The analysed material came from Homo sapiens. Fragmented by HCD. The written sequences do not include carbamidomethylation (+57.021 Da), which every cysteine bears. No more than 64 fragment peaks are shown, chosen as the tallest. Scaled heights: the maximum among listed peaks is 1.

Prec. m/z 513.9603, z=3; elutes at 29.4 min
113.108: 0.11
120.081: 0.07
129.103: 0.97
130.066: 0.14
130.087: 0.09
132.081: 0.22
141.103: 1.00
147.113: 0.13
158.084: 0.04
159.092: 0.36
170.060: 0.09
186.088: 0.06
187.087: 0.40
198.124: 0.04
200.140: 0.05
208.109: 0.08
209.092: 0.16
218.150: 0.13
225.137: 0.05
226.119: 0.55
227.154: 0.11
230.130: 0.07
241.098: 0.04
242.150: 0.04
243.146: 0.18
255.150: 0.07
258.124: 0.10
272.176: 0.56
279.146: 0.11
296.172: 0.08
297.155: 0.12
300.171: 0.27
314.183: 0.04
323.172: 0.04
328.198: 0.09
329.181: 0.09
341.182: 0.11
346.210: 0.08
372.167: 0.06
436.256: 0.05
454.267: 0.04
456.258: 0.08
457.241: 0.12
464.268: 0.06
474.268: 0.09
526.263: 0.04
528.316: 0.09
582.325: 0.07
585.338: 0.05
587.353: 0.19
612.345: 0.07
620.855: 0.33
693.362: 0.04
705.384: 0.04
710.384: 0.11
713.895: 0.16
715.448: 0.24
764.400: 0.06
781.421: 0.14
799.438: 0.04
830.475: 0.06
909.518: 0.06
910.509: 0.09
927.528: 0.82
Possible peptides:
  LWANKPDKLQQAK [99%]
Theoretical neutral mass: 1538.8569 Da
Cleavages seen: 12 of 12
Protein: Sorting nexin-1 (SNX1, Q13596)
Location: 438-450
Taxon: Homo sapiens
Neutral mass: 1538.859 Da
Stretches of unproven order: none
Assigned peaks: 129.103 [y1-H2O]; 130.087 [y1-NH3]; 147.113 [y1]; 159.092 [Imm-W]; 186.088 [internal-AN]; 200.140 [y2-H2O]; 218.150 [y2]; 230.130 [internal-WA-CO]; 242.150 [internal-LQ]; 243.146 [internal-NK]; 258.124 [internal-WA]; 272.176 [a2]; 300.171 [b2]; 314.183 [internal-ANK]; 328.198 [y3-H2O]; 329.181 [y3-NH3]; 341.182 [internal-KPD]; 346.210 [y3]; 372.167 [internal-WAN]; 454.267 [internal-PDKL]; 456.258 [y4-H2O]; 457.241 [y4-NH3]; 464.268 [y8^2]; 474.268 [y4]; 528.316 [y9^2]; 582.325 [internal-PDKLQ]; 585.338 [y10^2]; 587.353 [y5]; 612.345 [y11-NH3^2]; 620.855 [y11^2]; 705.384 [y12-NH3^2]; 710.384 [internal-PDKLQQ]; 713.895 [y12^2]; 715.448 [y6]; 830.475 [y7]; 909.518 [y8-H2O]; 910.509 [y8-NH3]; 927.528 [y8]